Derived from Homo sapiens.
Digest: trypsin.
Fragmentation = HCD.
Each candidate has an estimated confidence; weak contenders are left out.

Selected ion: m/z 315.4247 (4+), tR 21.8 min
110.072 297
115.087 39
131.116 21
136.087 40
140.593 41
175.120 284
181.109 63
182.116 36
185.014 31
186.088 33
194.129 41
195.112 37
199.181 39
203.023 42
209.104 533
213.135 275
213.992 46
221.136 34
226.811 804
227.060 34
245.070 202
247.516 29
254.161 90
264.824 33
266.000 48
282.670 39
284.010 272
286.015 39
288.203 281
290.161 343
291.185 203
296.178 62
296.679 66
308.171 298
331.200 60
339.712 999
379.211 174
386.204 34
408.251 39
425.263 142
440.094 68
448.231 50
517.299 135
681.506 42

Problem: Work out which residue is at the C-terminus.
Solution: R, that is, arginine.

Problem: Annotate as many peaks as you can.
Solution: 110.072 imm(H), 175.120 y1, 181.109 a2, 209.104 b2, 213.135 y3²⁺, 226.811 y5³⁺, 254.161 int(PR), 282.670 y4-NH3²⁺, 288.203 y2, 290.161 b3-H2O, 291.185 y4²⁺, 308.171 b3, 331.200 y5-NH3²⁺, 339.712 y5²⁺, 379.211 b4, 425.263 y3, 448.231 b5-H2O

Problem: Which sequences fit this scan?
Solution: HAVASDPRHLR
Posterior probability: 99%

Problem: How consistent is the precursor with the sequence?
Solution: The mass error is +0.5 ppm, as the calculated m/z is 315.4245.